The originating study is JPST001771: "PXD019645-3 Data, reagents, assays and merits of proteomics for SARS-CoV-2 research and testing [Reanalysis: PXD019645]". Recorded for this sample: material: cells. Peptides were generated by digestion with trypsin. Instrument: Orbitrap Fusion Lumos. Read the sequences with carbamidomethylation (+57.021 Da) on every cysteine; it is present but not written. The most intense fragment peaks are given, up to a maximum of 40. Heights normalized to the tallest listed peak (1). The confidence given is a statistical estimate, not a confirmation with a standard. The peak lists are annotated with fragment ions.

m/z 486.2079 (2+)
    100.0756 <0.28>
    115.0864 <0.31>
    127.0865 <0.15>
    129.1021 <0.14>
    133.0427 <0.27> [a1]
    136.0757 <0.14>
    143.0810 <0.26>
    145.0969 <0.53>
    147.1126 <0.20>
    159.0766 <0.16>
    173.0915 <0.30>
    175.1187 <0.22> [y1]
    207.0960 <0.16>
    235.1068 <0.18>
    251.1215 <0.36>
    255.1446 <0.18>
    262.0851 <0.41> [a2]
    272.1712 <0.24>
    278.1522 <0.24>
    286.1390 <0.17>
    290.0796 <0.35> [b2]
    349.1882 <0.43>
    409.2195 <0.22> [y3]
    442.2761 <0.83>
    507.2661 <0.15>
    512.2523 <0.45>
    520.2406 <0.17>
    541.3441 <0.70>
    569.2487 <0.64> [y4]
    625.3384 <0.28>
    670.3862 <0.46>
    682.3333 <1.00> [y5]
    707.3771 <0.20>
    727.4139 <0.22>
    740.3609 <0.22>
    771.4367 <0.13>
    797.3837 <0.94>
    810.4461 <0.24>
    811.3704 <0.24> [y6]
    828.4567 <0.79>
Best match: CELCSFR
Match confidence: 99%
Chemical formula: C39H62N12O13S2
Bonds covered: 5 of 6
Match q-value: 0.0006
Residues the ladder does not order: S5-F6
Another precursor seems to contribute: ATGDIYAMK (2+, m/z 485.24): y1 147.1126, b2 173.0915, y2 278.1522, y3 349.1882, y4 512.2523, y5 625.3384, y6 740.3609, y7 797.3837